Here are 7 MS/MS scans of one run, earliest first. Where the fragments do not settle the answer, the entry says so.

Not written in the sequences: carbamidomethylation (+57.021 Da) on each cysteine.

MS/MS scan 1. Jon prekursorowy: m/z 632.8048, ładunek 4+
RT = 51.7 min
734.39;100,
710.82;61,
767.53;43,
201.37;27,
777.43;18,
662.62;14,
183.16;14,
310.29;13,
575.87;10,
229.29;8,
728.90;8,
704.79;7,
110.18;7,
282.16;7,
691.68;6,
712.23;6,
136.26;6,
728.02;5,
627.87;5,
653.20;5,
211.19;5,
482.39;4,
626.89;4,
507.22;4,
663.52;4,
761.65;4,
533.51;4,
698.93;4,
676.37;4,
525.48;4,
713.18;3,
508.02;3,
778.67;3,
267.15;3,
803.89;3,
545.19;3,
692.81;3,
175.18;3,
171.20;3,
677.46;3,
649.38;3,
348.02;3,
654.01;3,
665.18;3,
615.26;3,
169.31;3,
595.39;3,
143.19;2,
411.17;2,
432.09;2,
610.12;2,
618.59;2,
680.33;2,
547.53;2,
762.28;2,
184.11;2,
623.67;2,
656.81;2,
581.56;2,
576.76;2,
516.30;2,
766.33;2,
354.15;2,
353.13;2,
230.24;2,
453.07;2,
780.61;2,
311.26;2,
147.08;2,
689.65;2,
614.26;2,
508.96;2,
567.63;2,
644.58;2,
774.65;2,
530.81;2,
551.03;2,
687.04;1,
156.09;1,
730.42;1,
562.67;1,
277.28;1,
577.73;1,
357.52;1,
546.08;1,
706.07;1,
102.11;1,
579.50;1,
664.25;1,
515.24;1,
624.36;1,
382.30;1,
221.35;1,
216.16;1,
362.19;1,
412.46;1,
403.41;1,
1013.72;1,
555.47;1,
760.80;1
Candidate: EVVAGSHELGQDYEHVTMLQER at M+1
Probability: 0.90
Matched intensity: 48%
Backbone bonds with an ion: 9 of 21
Protein: Spectrin beta chain, non-erythrocytic 1 (Sptbn1, Q62261)
Measured neutral mass: 2527.190 Da (M+1 peak)
Peaks accounted for:
m/z 110.18: immonium H
m/z 175.18: y1
m/z 201.37: a2
m/z 211.19: b2-H2O
m/z 229.29: b2
m/z 310.29: b3-H2O
m/z 432.09: y3
m/z 662.62: y16³⁺
m/z 676.37: y5
m/z 680.33: b7
m/z 710.82: y11²⁺
m/z 734.39: y19³⁺
m/z 777.43: y6

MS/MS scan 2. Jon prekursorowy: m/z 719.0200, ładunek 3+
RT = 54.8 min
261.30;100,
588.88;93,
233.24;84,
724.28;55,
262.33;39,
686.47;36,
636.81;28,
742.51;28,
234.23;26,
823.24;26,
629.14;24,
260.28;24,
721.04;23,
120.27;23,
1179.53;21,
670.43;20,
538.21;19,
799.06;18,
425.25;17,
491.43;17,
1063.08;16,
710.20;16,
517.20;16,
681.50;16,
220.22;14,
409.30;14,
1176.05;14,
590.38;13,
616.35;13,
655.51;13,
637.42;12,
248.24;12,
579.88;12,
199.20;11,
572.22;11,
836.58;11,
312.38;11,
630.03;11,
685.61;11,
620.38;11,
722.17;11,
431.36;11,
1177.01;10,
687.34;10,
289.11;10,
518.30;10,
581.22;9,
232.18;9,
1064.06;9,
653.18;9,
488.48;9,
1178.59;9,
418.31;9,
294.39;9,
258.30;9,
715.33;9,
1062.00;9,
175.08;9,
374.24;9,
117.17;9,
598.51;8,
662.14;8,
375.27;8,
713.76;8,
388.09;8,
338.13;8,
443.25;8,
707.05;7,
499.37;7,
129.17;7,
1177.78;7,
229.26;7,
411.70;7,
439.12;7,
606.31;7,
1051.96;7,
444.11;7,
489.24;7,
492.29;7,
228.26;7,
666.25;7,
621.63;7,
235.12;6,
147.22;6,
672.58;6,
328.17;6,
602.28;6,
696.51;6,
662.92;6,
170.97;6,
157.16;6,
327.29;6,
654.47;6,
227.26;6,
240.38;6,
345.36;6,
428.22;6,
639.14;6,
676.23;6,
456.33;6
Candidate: CSPTLLLLN[+0.9840]GQAACHSAQGR
Probability: 0.65
Runners-up: CSPTLLLLNGQ[+0.9840]AACHSAQGR 0.20; something unlisted 0.15
Protein: Coatomer subunit epsilon (Cope, O89079)
Measured neutral mass: 2154.038 Da
Peaks accounted for under the best match:
m/z 157.16: y1-H2O
m/z 175.08: y1
m/z 232.18: y2
m/z 248.24: b2
m/z 428.22: b4-H2O
m/z 431.36: y4
m/z 572.22: y11²⁺
m/z 629.14: y12²⁺
m/z 655.51: y6
m/z 742.51: y14²⁺
m/z 799.06: y15²⁺

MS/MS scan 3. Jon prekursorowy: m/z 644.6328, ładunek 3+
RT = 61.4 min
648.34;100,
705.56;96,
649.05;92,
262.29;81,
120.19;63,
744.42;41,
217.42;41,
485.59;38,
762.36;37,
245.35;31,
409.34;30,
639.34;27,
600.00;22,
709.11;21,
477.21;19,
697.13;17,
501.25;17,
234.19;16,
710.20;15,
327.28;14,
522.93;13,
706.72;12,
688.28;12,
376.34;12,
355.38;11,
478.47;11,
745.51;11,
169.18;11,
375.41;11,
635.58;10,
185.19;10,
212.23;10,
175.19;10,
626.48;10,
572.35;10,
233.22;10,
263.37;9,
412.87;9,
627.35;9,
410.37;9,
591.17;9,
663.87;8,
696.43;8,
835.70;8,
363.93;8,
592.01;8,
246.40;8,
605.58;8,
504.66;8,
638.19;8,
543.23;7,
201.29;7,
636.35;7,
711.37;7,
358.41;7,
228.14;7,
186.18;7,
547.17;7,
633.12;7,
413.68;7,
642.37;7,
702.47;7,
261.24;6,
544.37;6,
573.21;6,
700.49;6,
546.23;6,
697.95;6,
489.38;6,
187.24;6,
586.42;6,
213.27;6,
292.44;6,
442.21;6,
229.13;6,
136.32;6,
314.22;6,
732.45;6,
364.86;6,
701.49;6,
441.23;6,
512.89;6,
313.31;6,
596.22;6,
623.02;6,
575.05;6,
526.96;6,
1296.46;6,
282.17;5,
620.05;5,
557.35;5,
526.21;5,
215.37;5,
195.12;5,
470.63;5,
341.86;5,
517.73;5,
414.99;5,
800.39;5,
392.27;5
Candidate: FNFLNPN[+0.9840]DPYHAYYR
Probability: 0.40
Runners-up: FNFLN[+0.9840]PNDPYHAYYR 0.20; FNFLNPNDPYHAYYR at M+1 0.10; something unlisted 0.30
Measured neutral mass: 1930.877 Da
Peaks accounted for under the best match:
m/z 120.19: immonium F
m/z 175.19: y1
m/z 234.19: a2
m/z 262.29: b2
m/z 355.38: y5²⁺
m/z 392.27: b3-NH3
m/z 409.34: b3
m/z 410.37: b3 13C
m/z 485.59: y7²⁺
m/z 501.25: y3
m/z 572.35: y4
m/z 649.05: y10²⁺
m/z 705.56: y11²⁺ or a6
m/z 762.36: y12²⁺

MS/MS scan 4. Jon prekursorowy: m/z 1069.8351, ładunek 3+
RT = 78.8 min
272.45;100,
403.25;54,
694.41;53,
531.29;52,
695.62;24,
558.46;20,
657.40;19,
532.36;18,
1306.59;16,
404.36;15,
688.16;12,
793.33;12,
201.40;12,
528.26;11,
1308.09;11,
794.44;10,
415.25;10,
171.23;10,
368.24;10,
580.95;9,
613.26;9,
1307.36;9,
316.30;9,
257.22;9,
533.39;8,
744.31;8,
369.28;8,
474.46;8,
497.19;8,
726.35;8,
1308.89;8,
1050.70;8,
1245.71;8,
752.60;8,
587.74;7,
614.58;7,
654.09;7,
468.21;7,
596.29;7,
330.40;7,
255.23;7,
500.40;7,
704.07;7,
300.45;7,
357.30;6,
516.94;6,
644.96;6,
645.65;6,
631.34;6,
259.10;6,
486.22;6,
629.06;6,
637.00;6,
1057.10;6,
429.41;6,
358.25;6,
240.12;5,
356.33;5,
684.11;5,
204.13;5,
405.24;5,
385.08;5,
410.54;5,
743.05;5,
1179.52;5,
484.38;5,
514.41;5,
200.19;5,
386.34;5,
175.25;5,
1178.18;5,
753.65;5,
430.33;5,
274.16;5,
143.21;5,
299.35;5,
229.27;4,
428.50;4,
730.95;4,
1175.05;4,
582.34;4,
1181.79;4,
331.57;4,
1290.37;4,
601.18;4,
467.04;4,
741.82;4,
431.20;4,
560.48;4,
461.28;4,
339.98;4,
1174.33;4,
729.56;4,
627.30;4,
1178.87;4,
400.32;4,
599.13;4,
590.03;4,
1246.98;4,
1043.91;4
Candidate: VAEDLESEGLMAEEVQAVQQ[+0.9840]QEVYGAMPR
Probability: 0.35
Runners-up: VAEDLESEGLMAEEVQAVQQQEVYGAMPR at M+1 0.30; VAEDLESEGLMAEEVQ[+0.9840]AVQQQEVYGAMPR 0.20; VAEDLESEGLMAEEVQAVQQQ[+0.9840]EVYGAMPR 0.05
Protein: Spectrin alpha chain, non-erythrocytic 1 (Sptan1, P16546)
Measured neutral mass: 3206.483 Da
Peaks accounted for under the best match:
m/z 143.21: a2
m/z 171.23: b2
m/z 175.25: y1
m/z 272.45: y2
m/z 403.25: y3
m/z 404.36: y3 13C
m/z 415.25: b4
m/z 474.46: y4
m/z 528.26: b5
m/z 531.29: y5
m/z 532.36: y5 13C
m/z 657.40: b6
m/z 688.16: b13²⁺
m/z 694.41: y6
m/z 726.35: b7-H2O
m/z 744.31: b7
m/z 793.33: y7
m/z 1050.70: y9
m/z 1179.52: y10
m/z 1245.71: b12

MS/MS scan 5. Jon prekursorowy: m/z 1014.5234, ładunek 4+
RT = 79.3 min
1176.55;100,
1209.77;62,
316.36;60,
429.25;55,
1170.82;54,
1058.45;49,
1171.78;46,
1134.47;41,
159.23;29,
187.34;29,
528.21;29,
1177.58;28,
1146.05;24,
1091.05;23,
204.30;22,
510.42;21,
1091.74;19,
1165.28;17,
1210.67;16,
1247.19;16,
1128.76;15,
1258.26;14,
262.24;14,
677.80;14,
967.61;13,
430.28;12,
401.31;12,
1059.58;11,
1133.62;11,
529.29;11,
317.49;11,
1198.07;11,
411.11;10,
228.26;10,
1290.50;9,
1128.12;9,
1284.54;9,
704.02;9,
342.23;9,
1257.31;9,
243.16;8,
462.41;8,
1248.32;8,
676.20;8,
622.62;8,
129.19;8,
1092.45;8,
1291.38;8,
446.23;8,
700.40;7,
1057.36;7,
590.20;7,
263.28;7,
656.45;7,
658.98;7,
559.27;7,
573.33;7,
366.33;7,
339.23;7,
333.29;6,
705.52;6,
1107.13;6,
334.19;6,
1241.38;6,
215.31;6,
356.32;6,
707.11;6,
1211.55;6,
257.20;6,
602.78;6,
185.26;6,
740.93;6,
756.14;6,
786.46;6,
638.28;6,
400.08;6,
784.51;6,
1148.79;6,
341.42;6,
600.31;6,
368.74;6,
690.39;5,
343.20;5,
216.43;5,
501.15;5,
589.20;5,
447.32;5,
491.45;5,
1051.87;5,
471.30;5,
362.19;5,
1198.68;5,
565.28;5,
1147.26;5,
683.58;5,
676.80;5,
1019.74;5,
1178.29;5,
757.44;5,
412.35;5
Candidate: SVELVQQVDEDDAIYHVISPALSGNTKPQDFVILASR at M+1
Probability: 0.60
Runners-up: SVELVQQVDEDDAIYHVISPALSGN[+0.9840]TKPQDFVILASR 0.10; SVELVQQVDEDDAIYHVISPALSGNTKPQDFVILASR[+0.9840] 0.05; something unlisted 0.25
Measured neutral mass: 4054.064 Da (M+1 peak)
Peaks accounted for under the best match:
m/z 159.23: a2
m/z 187.34: b2
m/z 262.24: y2
m/z 316.36: b3
m/z 333.29: y3
m/z 401.31: a4
m/z 429.25: b4
m/z 430.28: b4 13C
m/z 510.42: b5-H2O
m/z 656.45: b6
m/z 784.51: b7
m/z 1091.05: y30³⁺
m/z 1128.76: y10-NH3
m/z 1209.77: y33³⁺
m/z 1257.31: y23²⁺

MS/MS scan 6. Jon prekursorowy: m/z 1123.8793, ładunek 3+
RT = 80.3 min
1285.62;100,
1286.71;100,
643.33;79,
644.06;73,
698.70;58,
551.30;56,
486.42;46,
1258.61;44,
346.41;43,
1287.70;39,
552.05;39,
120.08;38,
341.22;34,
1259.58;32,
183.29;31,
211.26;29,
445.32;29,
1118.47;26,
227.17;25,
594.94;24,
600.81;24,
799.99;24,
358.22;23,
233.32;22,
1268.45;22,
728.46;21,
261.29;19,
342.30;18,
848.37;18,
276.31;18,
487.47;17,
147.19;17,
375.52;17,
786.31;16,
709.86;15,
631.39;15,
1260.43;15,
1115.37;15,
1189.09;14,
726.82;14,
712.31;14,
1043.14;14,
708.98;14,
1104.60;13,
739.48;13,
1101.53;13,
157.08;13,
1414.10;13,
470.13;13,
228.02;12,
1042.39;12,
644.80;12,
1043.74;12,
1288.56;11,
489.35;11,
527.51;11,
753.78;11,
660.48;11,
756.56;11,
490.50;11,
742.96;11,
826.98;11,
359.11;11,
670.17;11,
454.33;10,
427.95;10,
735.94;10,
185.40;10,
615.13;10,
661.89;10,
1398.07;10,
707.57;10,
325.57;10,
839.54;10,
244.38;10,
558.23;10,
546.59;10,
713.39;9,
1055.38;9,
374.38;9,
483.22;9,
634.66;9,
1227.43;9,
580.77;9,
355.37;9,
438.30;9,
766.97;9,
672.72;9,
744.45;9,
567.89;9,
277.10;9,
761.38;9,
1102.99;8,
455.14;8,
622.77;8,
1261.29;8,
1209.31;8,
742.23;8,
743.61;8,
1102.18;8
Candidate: FILDGWHEMEPENPLFQPSPSMNNLVAQK at M+1
Probability: 0.90
Matched intensity: 35%
Backbone bonds with an ion: 14 of 28
Protein: Hydroxyacyl-coenzyme A dehydrogenase, mitochondrial (Hadh, Q61425)
Measured neutral mass: 3368.616 Da (M+1 peak)
Peaks accounted for:
m/z 120.08: immonium F
m/z 147.19: y1
m/z 261.29: b2
m/z 346.41: y3 or a3
m/z 374.38: b3
m/z 445.32: y4
m/z 489.35: b4
m/z 551.30: y10²⁺
m/z 558.23: y5
m/z 643.33: y12²⁺
m/z 707.57: y13²⁺
m/z 742.96: b12²⁺
m/z 786.31: y7
m/z 799.99: b13²⁺
m/z 848.37: b14²⁺
m/z 1101.53: y10
m/z 1258.61: b10
m/z 1259.58: b10 13C
m/z 1285.62: y12
m/z 1286.71: y12 13C

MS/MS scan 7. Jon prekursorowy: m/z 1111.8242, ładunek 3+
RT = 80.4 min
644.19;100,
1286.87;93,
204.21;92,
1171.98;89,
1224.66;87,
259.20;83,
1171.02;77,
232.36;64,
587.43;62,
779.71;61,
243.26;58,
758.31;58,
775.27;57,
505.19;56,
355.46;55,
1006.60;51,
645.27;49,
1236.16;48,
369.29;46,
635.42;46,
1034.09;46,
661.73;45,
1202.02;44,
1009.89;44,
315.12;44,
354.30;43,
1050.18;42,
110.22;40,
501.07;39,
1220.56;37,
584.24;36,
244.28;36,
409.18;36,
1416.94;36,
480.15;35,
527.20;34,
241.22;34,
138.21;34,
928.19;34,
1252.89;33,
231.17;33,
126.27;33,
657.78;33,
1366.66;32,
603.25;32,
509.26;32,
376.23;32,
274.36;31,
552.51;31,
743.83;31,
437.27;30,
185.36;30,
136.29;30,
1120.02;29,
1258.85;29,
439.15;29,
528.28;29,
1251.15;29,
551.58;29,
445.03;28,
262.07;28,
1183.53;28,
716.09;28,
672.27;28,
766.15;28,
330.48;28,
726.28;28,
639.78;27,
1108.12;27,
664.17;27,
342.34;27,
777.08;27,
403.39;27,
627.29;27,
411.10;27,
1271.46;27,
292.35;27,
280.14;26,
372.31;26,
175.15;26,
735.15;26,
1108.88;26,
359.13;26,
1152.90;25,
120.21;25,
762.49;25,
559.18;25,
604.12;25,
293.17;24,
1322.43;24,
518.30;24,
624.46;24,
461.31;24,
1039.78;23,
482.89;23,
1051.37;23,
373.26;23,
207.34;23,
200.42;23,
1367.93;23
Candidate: EELETCMVNQSPGCPDYSILSFMGAFHGR at M+1
Probability: 0.85
Runners-up: something unlisted 0.15
Matched intensity: 24%
Backbone bonds with an ion: 13 of 28
Protein: 4-aminobutyrate aminotransferase, mitochondrial (Abat, P61922)
Measured neutral mass: 3332.451 Da (M+1 peak)
Peaks accounted for:
m/z 110.22: immonium H
m/z 120.21: immonium F
m/z 136.29: immonium Y
m/z 175.15: y1
m/z 185.36: y3²⁺
m/z 231.17: a2
m/z 232.36: y2
m/z 259.20: b2
m/z 369.29: y3
m/z 372.31: b3
m/z 587.43: y5
m/z 627.29: y6-NH3
m/z 644.19: y6
m/z 645.27: y6 13C
m/z 762.49: b6
m/z 775.27: y7
m/z 1050.18: y19²⁺
m/z 1171.02: y21²⁺
m/z 1220.56: y22²⁺
m/z 1416.94: y25²⁺

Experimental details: The origin of the sample is Mus musculus. The study profiles the retinal proteome of three inherited retinal degeneration mouse models (rd10, RhoP23H/WT and Rpe65 knockout) against age- and sex-matched wild-type mice to find shared disease pathways and drug targets in retinitis pigmentosa. Cohorts were raised at two institutions and measured in three facilities with data-dependent or data-independent acquisition. The runs here are P23H heterozygous retinas from one data-dependent acquisition cohort. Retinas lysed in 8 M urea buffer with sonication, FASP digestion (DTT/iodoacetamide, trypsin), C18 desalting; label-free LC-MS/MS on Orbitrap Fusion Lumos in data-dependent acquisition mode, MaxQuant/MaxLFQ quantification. Recorded for this sample: material: retina; genotype: RhoP23H/WT heterozygous; health: retinitis pigmentosa model (autosomal dominant). Proteolytic enzyme: trypsin. Recorded with HCD fragmentation (instrument: Orbitrap Fusion Lumos). Low-resolution MS/MS; allow 0.5 m/z on fragment masses.